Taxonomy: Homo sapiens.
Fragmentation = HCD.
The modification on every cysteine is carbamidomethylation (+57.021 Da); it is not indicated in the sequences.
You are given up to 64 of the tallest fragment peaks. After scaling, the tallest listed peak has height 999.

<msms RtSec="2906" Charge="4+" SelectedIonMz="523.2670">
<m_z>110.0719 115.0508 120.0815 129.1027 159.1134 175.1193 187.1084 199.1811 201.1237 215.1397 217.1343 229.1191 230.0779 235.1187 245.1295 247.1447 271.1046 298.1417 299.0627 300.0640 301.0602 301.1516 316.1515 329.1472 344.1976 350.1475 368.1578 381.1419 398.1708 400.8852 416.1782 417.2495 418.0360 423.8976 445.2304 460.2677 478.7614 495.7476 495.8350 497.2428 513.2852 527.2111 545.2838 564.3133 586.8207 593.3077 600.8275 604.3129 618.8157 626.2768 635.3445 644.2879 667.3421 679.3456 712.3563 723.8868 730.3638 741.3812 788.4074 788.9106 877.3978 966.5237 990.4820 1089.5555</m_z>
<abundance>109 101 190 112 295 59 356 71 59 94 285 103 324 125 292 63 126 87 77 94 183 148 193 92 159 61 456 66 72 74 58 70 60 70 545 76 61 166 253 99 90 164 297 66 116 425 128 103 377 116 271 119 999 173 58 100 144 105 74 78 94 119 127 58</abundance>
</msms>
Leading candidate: GGDVSVELPFVLM[Oxidation]HPKPHD
Conf.: confident
Modifications: oxidation on M13 | Error: +4.1 ppm | Share of listed intensity explained: 80% | From protein: Beta-arrestin-2 (ARRB2, P32121) | Residues: 333-351 | Protein's organism: Homo sapiens | Residues the ladder does not order: P15-K16, H18-D19
Fragment ions: 110.0719 (immonium H), 115.0508 (b2), 120.0815 (immonium F), 159.1134 (int VS-CO), 187.1084 (int VS), 201.1237 (int VE-CO), 217.1343 (int PF-CO), 229.1191 (int VE), 230.0779 (b3), 235.1187 (int HP), 245.1295 (int PF), 247.1447 (int FV), 271.1046 (y2), 298.1417 (int SVE-H2O), 301.1516 (a4), 316.1515 (int SVE), 329.1472 (b4), 344.1976 (int PFV), 350.1475 (y3-H2O), 368.1578 (y3), 398.1708 (b5-H2O), 416.1782 (b5), 445.2304 (y11(3+)), 460.2677 (int HPKP), 495.7476 (y8(2+)), 497.2428 (b6-H2O), 513.2852 (y9-CH4SO(2+)), 545.2838 (y9(2+)), 586.8207 (y10-CH4SO(2+)), 593.3077 (y5), 618.8157 (y10(2+)), 626.2768 (b7-H2O), 635.3445 (y11-CH4SO(2+)), 644.2879 (b7), 667.3421 (y11(2+)), 712.3563 (y6-H2O), 723.8868 (y12(2+)), 730.3638 (y6), 741.3812 (int PFVLM[Oxidation]H), 788.4074 (y13(2+)), 788.9106 (y13(2+) M+1), 877.3978 (y7), 990.4820 (y8), 1089.5555 (y9)